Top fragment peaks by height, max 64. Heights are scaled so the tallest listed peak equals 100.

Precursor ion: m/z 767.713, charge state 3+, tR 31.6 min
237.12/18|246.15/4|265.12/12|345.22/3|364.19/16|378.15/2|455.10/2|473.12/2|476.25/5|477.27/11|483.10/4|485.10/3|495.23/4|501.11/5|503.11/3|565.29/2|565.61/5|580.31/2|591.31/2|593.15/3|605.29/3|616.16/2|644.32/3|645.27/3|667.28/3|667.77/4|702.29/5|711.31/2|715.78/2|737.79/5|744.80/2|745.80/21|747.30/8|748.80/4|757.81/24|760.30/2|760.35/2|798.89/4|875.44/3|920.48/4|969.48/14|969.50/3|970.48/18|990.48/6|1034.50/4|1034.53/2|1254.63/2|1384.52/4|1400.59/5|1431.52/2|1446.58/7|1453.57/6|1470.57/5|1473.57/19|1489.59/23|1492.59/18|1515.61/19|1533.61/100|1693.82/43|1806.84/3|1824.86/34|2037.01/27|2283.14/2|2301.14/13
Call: TYVIMPDNIGHGGSSKPSDGLR (confidence 90%)
Chemical formula: C98H157N29O33S | Calculated mass: 2300.1219 Da | Bond coverage: 7 of 21 | Neutral mass: 2300.117 Da
Ions assigned:
a2: 237.12
b2: 265.12
y3: 345.22
b3: 364.19
b4: 477.27
y16^2: 798.89
y19^2: 969.48
y13: 1254.63
y17: 1693.82
y18-H2O: 1806.84
y18: 1824.86
y20: 2037.01
parent: 2301.14

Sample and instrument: The sample was sourced from Caulobacter vibrioides NA1000. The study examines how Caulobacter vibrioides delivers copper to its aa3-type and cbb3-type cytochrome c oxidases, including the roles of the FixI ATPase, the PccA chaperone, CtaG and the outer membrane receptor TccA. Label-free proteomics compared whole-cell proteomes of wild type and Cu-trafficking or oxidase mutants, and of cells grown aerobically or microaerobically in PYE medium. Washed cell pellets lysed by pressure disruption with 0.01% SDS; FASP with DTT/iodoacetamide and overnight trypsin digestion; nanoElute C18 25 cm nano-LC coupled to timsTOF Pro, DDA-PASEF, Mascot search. Experimental condition: strain: NA1000; material: whole cells. The proteins had been digested by trypsin. The data come from timsTOF Pro.